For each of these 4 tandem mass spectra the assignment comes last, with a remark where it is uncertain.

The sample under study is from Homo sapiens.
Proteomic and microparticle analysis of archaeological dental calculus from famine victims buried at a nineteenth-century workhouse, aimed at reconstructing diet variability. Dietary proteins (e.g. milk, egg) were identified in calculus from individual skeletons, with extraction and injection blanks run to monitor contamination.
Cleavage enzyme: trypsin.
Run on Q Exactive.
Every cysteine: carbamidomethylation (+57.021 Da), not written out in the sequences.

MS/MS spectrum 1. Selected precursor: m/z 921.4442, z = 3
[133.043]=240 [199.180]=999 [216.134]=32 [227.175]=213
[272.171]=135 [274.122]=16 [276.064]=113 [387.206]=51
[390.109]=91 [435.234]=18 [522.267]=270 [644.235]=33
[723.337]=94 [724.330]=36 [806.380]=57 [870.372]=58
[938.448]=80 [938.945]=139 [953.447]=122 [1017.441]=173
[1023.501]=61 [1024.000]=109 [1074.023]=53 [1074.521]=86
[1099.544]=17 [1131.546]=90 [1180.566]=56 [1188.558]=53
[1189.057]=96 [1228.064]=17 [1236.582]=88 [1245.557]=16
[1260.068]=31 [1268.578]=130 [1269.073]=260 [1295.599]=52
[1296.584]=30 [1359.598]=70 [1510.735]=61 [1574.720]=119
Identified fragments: 133.043 imm(C(cam)) | 199.180 a2 | 216.134 int(SK) | 227.175 b2 | 272.171 y2 | 274.122 int(IC) | 276.064 int(CD) | 387.206 b3 | 390.109 int(CDN) | 435.234 y3 | 522.267 y4 | 723.337 y6 | 806.380 y7-CH4SO | 870.372 y7 | 938.448 y16²⁺ | 938.945 y16²⁺ M+1 | 953.447 y8-CH4SO | 1017.441 y8 | 1023.501 y18²⁺ | 1024.000 y18²⁺ M+1 | 1074.023 y19²⁺ | 1074.521 y19²⁺ M+1 | 1188.558 y21²⁺ | 1189.057 y21²⁺ M+1 | 1236.582 y22-CH4SO²⁺ | 1245.557 y10 | 1260.068 y22-NH3²⁺ | 1268.578 y22²⁺ | 1269.073 y22²⁺ M+1 | 1295.599 y11-CH4SO | 1359.598 y11 | 1510.735 y13-CH4SO | 1574.720 y13
Matches:
1) IICDNTGITTVSKNN[Deamidated]IFM[Oxidation]SNSYPR (85%)
2) IICDNTGITTVSKN[Deamidated]NIFM[Oxidation]SNSYPR (10%)
These differ only in where the modification sits.
Modified residues: deamidation on N15 and oxidation on M18
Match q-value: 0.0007
From protein: Myeloperoxidase (MPO, P05164)
Taxon: Homo sapiens

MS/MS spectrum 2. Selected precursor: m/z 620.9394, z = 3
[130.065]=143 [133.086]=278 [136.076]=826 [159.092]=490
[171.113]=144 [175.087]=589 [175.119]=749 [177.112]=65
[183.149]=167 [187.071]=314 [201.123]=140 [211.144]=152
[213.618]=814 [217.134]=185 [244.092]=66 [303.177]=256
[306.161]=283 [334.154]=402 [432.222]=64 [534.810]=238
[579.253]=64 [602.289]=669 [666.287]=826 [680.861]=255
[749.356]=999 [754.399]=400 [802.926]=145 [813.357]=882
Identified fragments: 159.092 imm(W) | 175.119 y1 | 303.177 y2 | 306.161 a2 | 334.154 b2 | 432.222 y3 | 579.253 y4 | 602.289 y5-CH4SO | 666.287 y5 | 749.356 y6-CH4SO | 813.357 y6
Matches:
1) FWWENEGVFSM[Oxidation]Q[Deamidated]QR (90%)
2) FWWENEGVFSM[Oxidation]QQ[Deamidated]R (10%)
These differ only in where the modification sits.
Modified residues: oxidation on M11 and deamidation on Q12
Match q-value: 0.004
From protein: Myeloperoxidase (MPO, P05164)
Taxon: Homo sapiens

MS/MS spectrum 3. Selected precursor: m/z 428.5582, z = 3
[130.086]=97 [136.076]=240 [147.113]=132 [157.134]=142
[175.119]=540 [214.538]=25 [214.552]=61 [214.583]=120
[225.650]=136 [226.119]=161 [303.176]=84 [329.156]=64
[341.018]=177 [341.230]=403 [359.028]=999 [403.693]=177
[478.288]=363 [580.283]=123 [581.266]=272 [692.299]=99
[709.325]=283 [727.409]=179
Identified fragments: 136.076 imm(Y) | 157.134 a2 | 175.119 y1 | 226.119 int(PQ) | 303.176 y2 | 341.230 b3 | 403.693 y6²⁺ | 478.288 b4 | 581.266 y4 | 692.299 y5-NH3 | 709.325 y5
Matches:
1) AIRHPQYN[Deamidated]QR (40%)
2) AIRHPQ[Deamidated]YNQR (35%)
3) AIRHPQYNQ[Deamidated]R (15%)
These differ only in where the modification sits.
From protein: Cathepsin G (CTSG, P08311)
Taxon: Homo sapiens

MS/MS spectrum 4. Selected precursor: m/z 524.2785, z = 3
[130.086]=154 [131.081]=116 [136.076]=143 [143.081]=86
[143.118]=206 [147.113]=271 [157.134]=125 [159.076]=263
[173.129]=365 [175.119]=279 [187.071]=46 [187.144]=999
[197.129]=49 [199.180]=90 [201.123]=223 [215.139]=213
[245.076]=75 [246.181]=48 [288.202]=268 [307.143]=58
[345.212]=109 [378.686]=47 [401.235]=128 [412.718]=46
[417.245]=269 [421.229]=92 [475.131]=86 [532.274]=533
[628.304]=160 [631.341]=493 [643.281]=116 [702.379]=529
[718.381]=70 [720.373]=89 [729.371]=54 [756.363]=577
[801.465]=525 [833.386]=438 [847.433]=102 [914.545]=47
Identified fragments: 175.119 y1 | 201.123 a2 | 245.076 int(DE) | 288.202 y2 | 378.686 b6²⁺ | 417.245 y3 | 532.274 y4 | 628.304 b5 | 631.341 y5 | 702.379 y6 | 729.371 y12²⁺ | 756.363 b6
Matches:
1) LN[Deamidated]RQN[Deamidated]QIAVDEIR (40%)
2) LNRQ[Deamidated]N[Deamidated]QIAVDEIR (35%)
3) LN[Deamidated]RQ[Deamidated]NQIAVDEIR (20%)
These differ only in where the modification sits.
From protein: Myeloperoxidase (MPO, P05164)
Taxon: Homo sapiens